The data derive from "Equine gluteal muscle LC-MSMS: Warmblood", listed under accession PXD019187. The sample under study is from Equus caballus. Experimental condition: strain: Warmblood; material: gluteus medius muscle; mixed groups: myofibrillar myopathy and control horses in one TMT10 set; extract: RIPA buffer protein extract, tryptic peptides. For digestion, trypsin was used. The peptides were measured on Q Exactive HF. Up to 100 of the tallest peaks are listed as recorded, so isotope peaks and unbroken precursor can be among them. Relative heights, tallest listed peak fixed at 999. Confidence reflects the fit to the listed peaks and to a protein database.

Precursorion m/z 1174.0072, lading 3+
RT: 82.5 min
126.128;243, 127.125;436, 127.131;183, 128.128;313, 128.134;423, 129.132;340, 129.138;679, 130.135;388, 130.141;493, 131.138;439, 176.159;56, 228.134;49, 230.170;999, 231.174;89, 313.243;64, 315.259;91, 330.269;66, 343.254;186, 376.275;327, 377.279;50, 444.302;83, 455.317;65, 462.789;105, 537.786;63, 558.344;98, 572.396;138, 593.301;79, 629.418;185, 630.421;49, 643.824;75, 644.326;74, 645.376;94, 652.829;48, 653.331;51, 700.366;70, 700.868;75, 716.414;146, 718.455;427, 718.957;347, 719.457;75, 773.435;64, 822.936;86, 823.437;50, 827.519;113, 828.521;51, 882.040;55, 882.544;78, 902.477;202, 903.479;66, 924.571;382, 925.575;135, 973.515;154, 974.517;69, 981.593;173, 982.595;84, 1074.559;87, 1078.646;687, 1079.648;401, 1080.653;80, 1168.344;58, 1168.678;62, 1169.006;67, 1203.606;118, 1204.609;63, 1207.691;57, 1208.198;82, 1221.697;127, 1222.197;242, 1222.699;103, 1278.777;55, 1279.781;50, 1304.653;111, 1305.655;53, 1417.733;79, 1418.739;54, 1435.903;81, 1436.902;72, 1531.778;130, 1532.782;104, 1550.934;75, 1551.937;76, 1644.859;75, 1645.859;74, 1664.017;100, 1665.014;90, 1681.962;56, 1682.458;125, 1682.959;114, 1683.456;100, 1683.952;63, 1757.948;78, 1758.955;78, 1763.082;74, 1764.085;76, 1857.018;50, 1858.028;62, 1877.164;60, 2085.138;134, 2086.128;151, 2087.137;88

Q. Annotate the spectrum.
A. 376.275 -> y1; 572.396 -> y3; 629.418 -> y4; 827.519 -> y6; 924.571 -> y7; 462.789 -> y7 2+; 981.593 -> y8; 1078.646 -> y9; 1435.903 -> y10; 718.455 -> y10 2+; 1550.934 -> y11; 1664.017 -> y12; 1763.082 -> y13; 882.040 -> y13 2+; 343.254 -> b1; 444.302 -> b2; 558.344 -> b3; 645.376 -> b4; 716.414 -> b5; 773.435 -> b6; 902.477 -> b7; 973.515 -> b8; 1074.559 -> b9; 1203.606 -> b10; 1304.653 -> b11; 1417.733 -> b12; 1531.778 -> b13; 1644.859 -> b14; 1757.948 -> b15; 1857.018 -> b16; 2085.138 -> b18; 1221.697 -> b19 2+; 315.259 -> a1; 1168.344 -> prec-NH3 3+; 228.134 -> LN internal; 455.317 -> K[TMT6plex]P internal; 230.170 -> tag ion; 126.128 -> tag reporter; 127.125 -> tag reporter; 127.131 -> tag reporter; 128.128 -> tag reporter; 128.134 -> tag reporter; 129.132 -> tag reporter; 129.138 -> tag reporter; 130.135 -> tag reporter; 130.141 -> tag reporter; 131.138 -> tag reporter; 231.174 -> tag ion 13C; 377.279 -> y1 13C; 630.421 -> y4 13C; 718.957 -> y10 2+ 13C; 719.457 -> y10 2+ 13C2; 828.521 -> y6 13C; 882.544 -> y13 2+ 13C; 903.479 -> b7 13C; 925.575 -> y7 13C; 974.517 -> b8 13C; 982.595 -> y8 13C; 1079.648 -> y9 13C; 1080.653 -> y9 13C2; 1168.678 -> prec-NH3 3+ 13C; 1169.006 -> prec-NH3 3+ 13C2; 1204.609 -> b10 13C; 1222.197 -> b19 2+ 13C; 1222.699 -> b19 2+ 13C2; 1305.655 -> b11 13C; 1418.739 -> b12 13C; 1436.902 -> y10 13C; 1532.782 -> b13 13C; 1551.937 -> y11 13C; 1645.859 -> b14 13C; 1665.014 -> y12 13C; 1758.955 -> b15 13C; 1764.085 -> y13 13C; 1858.028 -> b16 13C; 2086.128 -> b18 13C; 2087.137 -> b18 13C2

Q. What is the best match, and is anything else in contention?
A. [TMT6plex]-LTNSAGEATETLNIIVLDK[TMT6plex]PGPPTGPVK[TMT6plex]
Conf.: almost certain
Other candidates: none

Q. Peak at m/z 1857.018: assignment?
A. Ion: b16. m/z: 1857.018. Corresponds to the first 16 residues (LTNSAGEATETLNIIV), charge 1+.

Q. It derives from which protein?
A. Titin (TTN, A0A5F5PKC5), residues 23112 to 23139.

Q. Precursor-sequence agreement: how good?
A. The calculated m/z comes out at 1174.0129, for an error of -4.8 ppm.